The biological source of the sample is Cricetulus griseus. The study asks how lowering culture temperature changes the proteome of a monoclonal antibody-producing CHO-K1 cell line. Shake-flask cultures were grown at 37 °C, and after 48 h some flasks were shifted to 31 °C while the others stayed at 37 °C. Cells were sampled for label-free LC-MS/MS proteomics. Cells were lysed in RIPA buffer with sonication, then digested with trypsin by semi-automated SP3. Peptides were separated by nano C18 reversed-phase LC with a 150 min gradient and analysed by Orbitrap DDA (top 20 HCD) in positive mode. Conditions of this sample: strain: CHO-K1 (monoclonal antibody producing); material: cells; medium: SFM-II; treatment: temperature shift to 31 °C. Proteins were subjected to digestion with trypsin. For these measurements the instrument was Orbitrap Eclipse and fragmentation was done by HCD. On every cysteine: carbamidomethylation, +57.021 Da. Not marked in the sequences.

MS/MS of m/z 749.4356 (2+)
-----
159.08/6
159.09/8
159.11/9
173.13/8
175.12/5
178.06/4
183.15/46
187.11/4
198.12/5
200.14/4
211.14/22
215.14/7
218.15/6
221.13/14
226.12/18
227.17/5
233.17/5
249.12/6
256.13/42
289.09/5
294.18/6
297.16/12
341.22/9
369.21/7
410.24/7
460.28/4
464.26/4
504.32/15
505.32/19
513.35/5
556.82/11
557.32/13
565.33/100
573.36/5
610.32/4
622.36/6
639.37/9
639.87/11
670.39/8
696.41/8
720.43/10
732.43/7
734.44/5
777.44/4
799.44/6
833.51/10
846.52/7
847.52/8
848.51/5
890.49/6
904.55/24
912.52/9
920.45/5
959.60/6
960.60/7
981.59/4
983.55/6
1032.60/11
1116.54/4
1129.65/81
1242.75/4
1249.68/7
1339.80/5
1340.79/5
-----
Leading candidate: SAPLPQAIFLELAK
Posterior probability: 0.99
Mods: none
Chemical formula: C71H116N16O19
Calculated mass: 1496.8603 Da
Explained intensity: 62%
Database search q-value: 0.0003
Neutral mass: 1496.857 Da
Specificity: one end was not made by the enzyme
Peaks accounted for:
-----
159.08/6 (b2+)
159.09/8 (unassigned)
159.11/9 (unassigned)
173.13/8 (unassigned)
175.12/5 (unassigned)
178.06/4 (unassigned)
183.15/46 (internal PL-CO)
187.11/4 (unassigned)
198.12/5 (internal PQ-CO)
200.14/4 (y2-H2O+)
211.14/22 (internal PL)
215.14/7 (unassigned)
218.15/6 (y2+)
221.13/14 (unassigned)
226.12/18 (internal PQ)
227.17/5 (unassigned)
233.17/5 (unassigned)
249.12/6 (unassigned)
256.13/42 (b3+)
289.09/5 (unassigned)
294.18/6 (unassigned)
297.16/12 (internal PQA)
341.22/9 (a4+)
369.21/7 (b4+)
410.24/7 (internal LPQA)
460.28/4 (y4+)
464.26/4 (unassigned)
504.32/15 (unassigned)
505.32/19 (unassigned)
513.35/5 (unassigned)
556.82/11 (y10-NH3++)
557.32/13 (unassigned)
565.33/100 (y10++)
573.36/5 (y5+)
610.32/4 (unassigned)
622.36/6 (unassigned)
639.37/9 (unassigned)
639.87/11 (unassigned)
670.39/8 (y12++)
696.41/8 (unassigned)
720.43/10 (y6+)
732.43/7 (unassigned)
734.44/5 (unassigned)
777.44/4 (unassigned)
799.44/6 (unassigned)
833.51/10 (y7+)
846.52/7 (unassigned)
847.52/8 (unassigned)
848.51/5 (unassigned)
890.49/6 (unassigned)
904.55/24 (y8+)
912.52/9 (unassigned)
920.45/5 (unassigned)
959.60/6 (unassigned)
960.60/7 (unassigned)
981.59/4 (unassigned)
983.55/6 (unassigned)
1032.60/11 (y9+)
1116.54/4 (unassigned)
1129.65/81 (y10+)
1242.75/4 (y11+)
1249.68/7 (unassigned)
1339.80/5 (y12+)
1340.79/5 (unassigned)
-----